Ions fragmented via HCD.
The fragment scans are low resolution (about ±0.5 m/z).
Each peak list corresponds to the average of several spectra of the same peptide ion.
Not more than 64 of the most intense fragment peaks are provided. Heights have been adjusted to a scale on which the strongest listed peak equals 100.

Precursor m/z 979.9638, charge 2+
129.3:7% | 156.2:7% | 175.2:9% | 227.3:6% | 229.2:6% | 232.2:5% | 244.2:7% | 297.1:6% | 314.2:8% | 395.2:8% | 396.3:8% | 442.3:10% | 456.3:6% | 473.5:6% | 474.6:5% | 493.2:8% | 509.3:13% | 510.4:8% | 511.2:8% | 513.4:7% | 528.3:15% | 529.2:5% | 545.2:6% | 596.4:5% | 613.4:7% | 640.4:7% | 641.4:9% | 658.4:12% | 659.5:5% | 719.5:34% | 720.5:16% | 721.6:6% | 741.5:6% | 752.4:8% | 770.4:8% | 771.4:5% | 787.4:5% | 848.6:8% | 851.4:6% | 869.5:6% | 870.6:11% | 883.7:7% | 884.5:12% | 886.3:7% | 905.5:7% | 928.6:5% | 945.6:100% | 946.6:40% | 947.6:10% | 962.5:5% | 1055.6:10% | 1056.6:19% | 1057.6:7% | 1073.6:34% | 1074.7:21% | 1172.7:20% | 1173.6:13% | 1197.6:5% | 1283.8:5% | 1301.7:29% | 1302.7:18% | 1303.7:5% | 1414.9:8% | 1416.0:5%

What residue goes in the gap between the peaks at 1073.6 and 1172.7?
The gap comes to 99.1. The residue that fits is valine (V), residue mass 99.1.

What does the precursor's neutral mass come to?
1957.913 Da = 2 × (m/z − 1.00728).

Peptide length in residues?
18 residues in total.

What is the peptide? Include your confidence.
DSNGGNIEVQPEPINYGR, probability 99%

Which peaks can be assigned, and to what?
175.2,y1
232.2,y2
395.2,y3
509.3,y4
528.3,b6-NH3 or y9-H2O²⁺
545.2,b6
640.4,b7-H2O
641.4,b7-NH3
658.4,b7
659.5,b7 iso1
719.5,y6
720.5,y6 iso1
770.4,b8-NH3
771.4,b8-NH3 iso1
787.4,b8
848.6,y7
869.5,b9-NH3
928.6,y8-NH3
945.6,y8
946.6,y8 iso1
1055.6,y9-H2O
1056.6,y9-NH3
1057.6,y9-NH3 iso1
1073.6,y9
1074.7,y9 iso1
1172.7,y10
1173.6,y10 iso1
1283.8,y11-H2O
1301.7,y11
1302.7,y11 iso1
1414.9,y12
1416.0,y12 iso1

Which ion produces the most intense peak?
The ion y8 gives the peak at m/z 945.6; it corresponds to the last 8 residues (PEPINYGR), charge 1+.

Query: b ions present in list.
b6, b7 and b8.

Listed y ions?
y1, y2, y3, y4, y6, y7, y8, y9, y10, y11 and y12.